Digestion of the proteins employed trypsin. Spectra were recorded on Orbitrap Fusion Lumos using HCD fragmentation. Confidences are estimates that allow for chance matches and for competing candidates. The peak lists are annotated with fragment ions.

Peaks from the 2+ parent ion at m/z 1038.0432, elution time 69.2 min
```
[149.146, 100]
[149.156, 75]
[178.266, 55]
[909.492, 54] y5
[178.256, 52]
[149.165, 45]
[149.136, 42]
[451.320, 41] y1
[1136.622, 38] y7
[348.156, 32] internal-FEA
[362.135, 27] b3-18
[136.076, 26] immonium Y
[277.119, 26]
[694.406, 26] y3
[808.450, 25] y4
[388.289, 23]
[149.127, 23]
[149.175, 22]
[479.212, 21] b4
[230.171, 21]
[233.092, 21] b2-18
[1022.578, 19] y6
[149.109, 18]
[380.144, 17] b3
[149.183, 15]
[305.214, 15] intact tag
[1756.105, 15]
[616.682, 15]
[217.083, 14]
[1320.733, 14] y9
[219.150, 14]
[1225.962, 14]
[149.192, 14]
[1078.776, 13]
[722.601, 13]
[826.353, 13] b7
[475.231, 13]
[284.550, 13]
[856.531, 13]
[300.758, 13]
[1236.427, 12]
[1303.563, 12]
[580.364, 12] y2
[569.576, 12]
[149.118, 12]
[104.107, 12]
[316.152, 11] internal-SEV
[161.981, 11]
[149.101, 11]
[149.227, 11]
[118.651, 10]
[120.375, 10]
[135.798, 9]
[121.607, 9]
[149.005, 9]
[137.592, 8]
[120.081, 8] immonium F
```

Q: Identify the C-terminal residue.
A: Lysine, i.e. K.

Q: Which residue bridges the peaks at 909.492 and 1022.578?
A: For a gap of 113.086, the match is leucine or isoleucine (L/I), with residue mass 113.084.

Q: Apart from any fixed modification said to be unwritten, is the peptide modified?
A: Yes. Reportable: a TMTpro tag on K15.

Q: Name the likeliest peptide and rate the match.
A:
1. YSEVFEAINITNNEK[TMTpro], 90%

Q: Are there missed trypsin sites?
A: None present.

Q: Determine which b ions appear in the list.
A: b3, b4 and b7.

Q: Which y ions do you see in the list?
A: y1, y2, y3, y4, y5, y6, y7 and y9.

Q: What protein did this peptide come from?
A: Casein kinase II subunit alpha (Csnk2a1, Q60737), residues 50 to 64.